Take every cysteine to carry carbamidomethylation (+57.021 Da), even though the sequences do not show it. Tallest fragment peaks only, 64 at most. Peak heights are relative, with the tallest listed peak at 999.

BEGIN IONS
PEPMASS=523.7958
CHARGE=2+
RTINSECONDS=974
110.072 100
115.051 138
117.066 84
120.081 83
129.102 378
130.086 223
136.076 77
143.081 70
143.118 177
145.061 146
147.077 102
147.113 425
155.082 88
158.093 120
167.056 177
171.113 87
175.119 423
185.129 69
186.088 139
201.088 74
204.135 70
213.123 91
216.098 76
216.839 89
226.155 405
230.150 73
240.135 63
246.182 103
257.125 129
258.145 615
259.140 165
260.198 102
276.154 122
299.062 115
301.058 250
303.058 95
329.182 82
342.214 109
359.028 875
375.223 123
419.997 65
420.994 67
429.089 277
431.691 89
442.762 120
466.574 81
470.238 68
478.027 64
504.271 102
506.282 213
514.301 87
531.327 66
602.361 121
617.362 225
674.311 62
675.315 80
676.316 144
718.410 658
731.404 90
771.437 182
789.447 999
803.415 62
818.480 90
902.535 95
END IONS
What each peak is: {"a2": 117.07, "y1-H2O": 129.10, "y1-NH3": 130.09, "b2": 145.06, "y1": 147.11, "a3": 230.15, "b3-H2O": 240.14, "b3": 258.15, "y2": 276.15, "b4": 329.18, "y3": 375.22, "y7-H2O++": 442.76, "internal ATK(gg)V": 514.30, "y4": 617.36, "y5": 718.41, "b7": 771.44, "y6": 789.45, "y7": 902.54}
Likeliest peptide: SGLATK(gg)VEK (confidence 99%)
Molecular formula: C44H79N13O16 | Theoretical neutral mass: 1045.5768 Da | Precursor error: +0.3 ppm | Backbone bonds with an ion: 7 of 8 | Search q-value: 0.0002 | Protein: 40S ribosomal protein S24 (A0A0F7SHV2) | Location: 103-111 | Organism: Phaffia rhodozyma | Residues the ladder does not order: S1-G2

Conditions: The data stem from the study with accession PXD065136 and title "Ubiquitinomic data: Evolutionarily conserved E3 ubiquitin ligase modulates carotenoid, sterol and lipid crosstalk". This one is from Phaffia rhodozyma. Sample details: strain: CBS 6938; genotype: wild type; material: cells; time: 12 h culture; extract: K-ε-GG ubiquitin remnant peptide enrichment. The sample was digested using trypsin. The measurements used Q Exactive HF-X as the mass spectrometer and HCD for fragmentation.